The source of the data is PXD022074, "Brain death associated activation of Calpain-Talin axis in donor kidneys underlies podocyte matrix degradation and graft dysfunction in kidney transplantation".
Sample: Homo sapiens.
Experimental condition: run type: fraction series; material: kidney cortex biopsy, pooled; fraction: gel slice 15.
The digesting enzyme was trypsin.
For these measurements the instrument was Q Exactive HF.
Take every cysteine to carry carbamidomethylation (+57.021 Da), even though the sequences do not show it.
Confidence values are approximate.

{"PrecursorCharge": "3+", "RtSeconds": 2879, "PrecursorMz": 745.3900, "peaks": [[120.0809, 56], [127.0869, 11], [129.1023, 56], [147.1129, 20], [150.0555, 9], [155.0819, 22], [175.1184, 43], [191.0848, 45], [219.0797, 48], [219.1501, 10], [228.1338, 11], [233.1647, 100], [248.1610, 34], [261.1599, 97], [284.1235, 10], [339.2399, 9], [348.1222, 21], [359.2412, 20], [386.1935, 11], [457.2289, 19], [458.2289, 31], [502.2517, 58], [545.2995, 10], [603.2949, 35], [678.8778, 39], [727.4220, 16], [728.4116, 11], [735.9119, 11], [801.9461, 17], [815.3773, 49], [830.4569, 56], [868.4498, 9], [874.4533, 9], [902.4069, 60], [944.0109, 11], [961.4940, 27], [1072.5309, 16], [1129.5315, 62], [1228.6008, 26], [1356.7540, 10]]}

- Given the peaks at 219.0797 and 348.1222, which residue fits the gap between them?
  The interval measures 129.0425 and matches glutamate (E), residue mass 129.0426.

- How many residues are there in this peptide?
  Residue count: 21.

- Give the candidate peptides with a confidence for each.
  M(ox)AENLGFVGPLKSQAADQITK
Match confidence: near certain, 99%

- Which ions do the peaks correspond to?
  y16++ at 830.46, y1-H2O+ at 129.10, imm F at 120.08, b2+ at 219.08, a2+ at 191.08, y13++ at 678.88, y2+ at 248.16, y9+ at 961.49, b2-CH4SO+ at 155.08, b3+ at 348.12, y1+ at 147.11, y15++ at 801.95, y14++ at 728.41, y13+ at 1356.75, b3-CH4SO+ at 284.12, y10++ at 545.30, internal-PLK at 339.24

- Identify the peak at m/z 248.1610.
  It is y2+ at m/z 248.1610: the last 2 residues (TK), charge 1+.

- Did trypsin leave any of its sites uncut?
  Cleavage did not occur after K12; the total is 1.